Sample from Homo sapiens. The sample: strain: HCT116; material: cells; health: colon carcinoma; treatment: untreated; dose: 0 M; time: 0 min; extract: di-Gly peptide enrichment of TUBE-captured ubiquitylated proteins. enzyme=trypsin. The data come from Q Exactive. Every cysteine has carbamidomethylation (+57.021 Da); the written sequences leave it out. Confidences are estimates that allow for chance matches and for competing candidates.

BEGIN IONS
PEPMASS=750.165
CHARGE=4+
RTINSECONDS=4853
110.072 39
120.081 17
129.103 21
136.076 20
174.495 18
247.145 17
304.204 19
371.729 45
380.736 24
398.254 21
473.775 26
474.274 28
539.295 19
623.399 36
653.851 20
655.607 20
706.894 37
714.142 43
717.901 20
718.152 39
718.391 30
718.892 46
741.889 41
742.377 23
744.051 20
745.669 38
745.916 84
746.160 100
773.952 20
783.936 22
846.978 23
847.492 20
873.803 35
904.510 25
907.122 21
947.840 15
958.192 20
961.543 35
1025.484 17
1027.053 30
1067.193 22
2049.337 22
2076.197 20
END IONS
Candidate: RVAAPKHWMLDKLTGVFAPRPSTGPHK
How sure: probable, 90%
Mods: none
Matched intensity: 46%
Bonds covered: 9 of 26
Measured neutral mass: 2996.631 Da
Fragment matches:
m/z 539.295: y(5)
m/z 846.978: y(16)++
m/z 904.510: y(17)++
m/z 947.840: y(26)+++
m/z 398.254: b(4)
m/z 623.399: b(6)
m/z 380.736: b(7)++
m/z 473.775: b(8)++
m/z 773.952: b(13)++
m/z 129.103: y(1)-H2O
m/z 371.729: b(7)-H2O++
m/z 745.669: p-H2O++++
m/z 745.916: p-NH3++++
m/z 110.072: immonium H
m/z 120.081: immonium F
m/z 474.274: b(8)++ isotope
m/z 746.160: p-NH3++++ isotope